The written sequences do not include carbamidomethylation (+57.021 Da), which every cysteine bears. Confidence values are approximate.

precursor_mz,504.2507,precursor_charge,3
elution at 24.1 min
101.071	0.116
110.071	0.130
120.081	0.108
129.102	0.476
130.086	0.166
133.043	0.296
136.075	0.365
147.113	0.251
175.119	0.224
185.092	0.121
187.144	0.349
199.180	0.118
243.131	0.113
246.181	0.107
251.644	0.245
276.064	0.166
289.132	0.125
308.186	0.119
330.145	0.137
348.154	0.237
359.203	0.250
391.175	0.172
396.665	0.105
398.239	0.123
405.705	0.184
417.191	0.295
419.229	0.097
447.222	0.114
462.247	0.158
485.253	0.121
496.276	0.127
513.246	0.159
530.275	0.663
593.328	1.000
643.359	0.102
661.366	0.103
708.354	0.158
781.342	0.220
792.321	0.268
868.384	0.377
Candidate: CKQLICDPSYVK
Reliability: 99%
PTMs: only the fixed ones
Elemental formula: C65H107N17O20S2
Monoisotopic mass: 1509.7320 Da
Intensity explained: 63%
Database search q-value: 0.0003
Source protein: Rab GDP dissociation inhibitor beta (GDI2, P50395)
Residues: 277-288
Species: Homo sapiens
Fragment assignments: 101.071 (immonium Q); 129.102 (y1-H2O); 130.086 (y1-NH3); 133.043 (a1); 136.075 (immonium Y); 147.113 (y1); 185.092 (internal PS); 246.181 (y2); 276.064 (internal CD); 289.132 (b2); 330.145 (internal PSY-H2O); 348.154 (internal PSY); 417.191 (b3); 447.222 (internal PSYV); 496.276 (y4); 513.246 (b4-NH3); 530.275 (b4); 593.328 (y5); 643.359 (b5); 708.354 (y6); 868.384 (y7)

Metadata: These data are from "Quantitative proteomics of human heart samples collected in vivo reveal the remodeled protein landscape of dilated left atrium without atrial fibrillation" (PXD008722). Organism: Homo sapiens. Sample details: material: right atrium biopsy; clinical group: mitral valve regurgitation; fraction: 9. Peptides were produced with trypsin as the protease. Spectra were recorded on Q Exactive using HCD fragmentation.